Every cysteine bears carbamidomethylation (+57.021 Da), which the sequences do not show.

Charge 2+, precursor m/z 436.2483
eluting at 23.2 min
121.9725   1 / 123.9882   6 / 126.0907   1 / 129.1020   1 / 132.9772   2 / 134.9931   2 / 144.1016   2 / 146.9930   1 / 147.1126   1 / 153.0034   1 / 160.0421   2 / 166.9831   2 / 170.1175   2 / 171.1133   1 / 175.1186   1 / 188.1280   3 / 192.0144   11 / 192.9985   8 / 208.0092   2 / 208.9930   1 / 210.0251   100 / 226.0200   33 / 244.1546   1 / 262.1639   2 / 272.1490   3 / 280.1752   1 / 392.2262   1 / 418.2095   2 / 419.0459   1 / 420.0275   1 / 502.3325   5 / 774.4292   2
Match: PTNAEVLK
Match probability: 55%
Close rivals: something else [45%]
Neutral mass: 870.482 Da
Peak annotations: 147.11 y1 +K, 280.18 y5^2, 774.43 y7 +TN, 129.10 y1-H2O, 171.11 a2

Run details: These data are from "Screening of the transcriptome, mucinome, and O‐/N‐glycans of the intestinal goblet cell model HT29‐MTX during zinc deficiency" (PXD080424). Sample source (organism): Homo sapiens. Cleavage enzyme: trypsin. Mass spectrometer: Orbitrap Eclipse. Fragmentation method: HCD.